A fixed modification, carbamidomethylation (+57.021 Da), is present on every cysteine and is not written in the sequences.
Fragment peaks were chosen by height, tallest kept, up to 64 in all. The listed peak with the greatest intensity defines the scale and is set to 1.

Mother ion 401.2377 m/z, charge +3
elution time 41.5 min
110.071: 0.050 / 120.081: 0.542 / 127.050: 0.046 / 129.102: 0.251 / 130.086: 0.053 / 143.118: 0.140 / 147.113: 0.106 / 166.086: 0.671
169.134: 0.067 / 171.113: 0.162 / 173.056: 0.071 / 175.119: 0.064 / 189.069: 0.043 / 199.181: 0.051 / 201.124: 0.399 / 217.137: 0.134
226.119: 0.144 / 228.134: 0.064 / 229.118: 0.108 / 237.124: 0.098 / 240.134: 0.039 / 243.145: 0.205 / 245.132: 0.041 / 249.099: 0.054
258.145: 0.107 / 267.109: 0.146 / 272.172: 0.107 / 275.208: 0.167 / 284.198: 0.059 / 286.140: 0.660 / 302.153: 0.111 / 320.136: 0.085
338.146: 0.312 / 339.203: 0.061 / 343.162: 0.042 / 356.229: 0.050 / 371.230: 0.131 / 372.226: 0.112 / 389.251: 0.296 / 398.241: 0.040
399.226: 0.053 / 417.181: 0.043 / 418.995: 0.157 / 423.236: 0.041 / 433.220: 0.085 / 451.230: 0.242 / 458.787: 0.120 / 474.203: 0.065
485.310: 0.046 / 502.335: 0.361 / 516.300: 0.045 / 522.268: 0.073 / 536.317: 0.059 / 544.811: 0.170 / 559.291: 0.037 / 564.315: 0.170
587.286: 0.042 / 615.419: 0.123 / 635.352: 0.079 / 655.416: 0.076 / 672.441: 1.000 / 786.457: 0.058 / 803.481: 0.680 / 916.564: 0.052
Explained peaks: 147.113 (y1); 275.208 (y2); 389.251 (y3); 502.335 (y4); 615.419 (y5); 672.441 (y6); 803.481 (y7); 916.564 (y8); 458.787 (y8(2+)); 516.300 (y9(2+)); 544.811 (y10(2+)); 171.113 (b2); 286.140 (b3); 399.226 (b4); 587.286 (b6); 129.102 (y1-H2O); 130.086 (y1-NH3); 372.226 (y3-NH3); 485.310 (y4-NH3); 655.416 (y6-NH3); 786.457 (y7-NH3); 143.118 (a2); 258.145 (a3); 371.230 (a4); 559.291 (a6); 173.056 (GD internal); 189.069 (MG internal); 201.124 (DI-CO internal); 217.137 (IM-CO internal); 228.134 (LN internal); 229.118 (DI internal); 243.145 (NK internal); 245.132 (IM internal); 284.198 (GLL internal); 302.153 (IMG internal); 356.229 (LNK internal); 398.241 (GLLN internal); 417.181 (GDIM internal)
Top hit: LGDIMGLLNKK, 99%
Modified residues: none
Chemical formula: C53H96N14O15S
Matched intensity: 64%
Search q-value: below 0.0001
Neutral mass: 1200.691 Da
Stretches of unproven order: none

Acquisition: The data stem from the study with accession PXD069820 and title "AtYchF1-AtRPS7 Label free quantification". This one is from Arabidopsis thaliana. Sample conditions: material: whole seedlings; time: 11 days old. Protein digestion was performed with trypsin. Spectra from Orbitrap Fusion Lumos, fragmentation method HCD.